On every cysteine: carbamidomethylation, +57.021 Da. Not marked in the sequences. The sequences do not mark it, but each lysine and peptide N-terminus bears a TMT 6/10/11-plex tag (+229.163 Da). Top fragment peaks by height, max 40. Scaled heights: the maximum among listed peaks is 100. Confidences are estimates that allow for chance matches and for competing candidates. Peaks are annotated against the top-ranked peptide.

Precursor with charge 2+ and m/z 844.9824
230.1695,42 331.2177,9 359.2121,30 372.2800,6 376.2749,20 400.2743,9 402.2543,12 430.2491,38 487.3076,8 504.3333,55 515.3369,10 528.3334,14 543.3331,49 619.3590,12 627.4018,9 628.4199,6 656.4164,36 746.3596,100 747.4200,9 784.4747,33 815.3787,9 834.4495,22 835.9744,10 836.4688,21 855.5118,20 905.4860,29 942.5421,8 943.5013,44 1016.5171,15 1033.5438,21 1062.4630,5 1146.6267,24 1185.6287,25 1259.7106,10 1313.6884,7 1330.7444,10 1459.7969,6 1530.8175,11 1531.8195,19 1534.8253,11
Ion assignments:
ion	m/z
y2	504.33
b3	543.33
tag ion	230.17
b2	430.25
b4	656.42
b5	784.47
b1	359.21
y6	905.49
b9	1185.63
y8	1146.63
y5	834.45
prec-NH3²⁺	836.47
y7	1033.54
b6	855.51
y1	376.27
y7-NH3	1016.52
y3	619.36
a2	402.25
y9	1259.71
prec-H2O²⁺	835.97
y10	1330.74
a3	515.34
y4	747.42
a1	331.22
b7	942.54
y2-NH3	487.31
b10	1313.69
a4	628.42
Ranking: {"EALLQASQDQK": "99%"}
Modifications: only the fixed ones
Calculated mass: 1687.9510 Da
Precursor error: -0.5 ppm
Explained intensity: 71%
Bond coverage: 10 of 10
From protein: FERM domain-containing protein (MSN, A0ABI7X2K5)
Location: 477-487
Organism: Felis catus
Neutral mass: 1687.950 Da

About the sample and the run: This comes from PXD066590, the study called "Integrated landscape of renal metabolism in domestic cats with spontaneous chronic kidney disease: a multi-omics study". The sample originates from Felis catus. The proteins underwent trypsin digestion. Acquired on Orbitrap Fusion Lumos.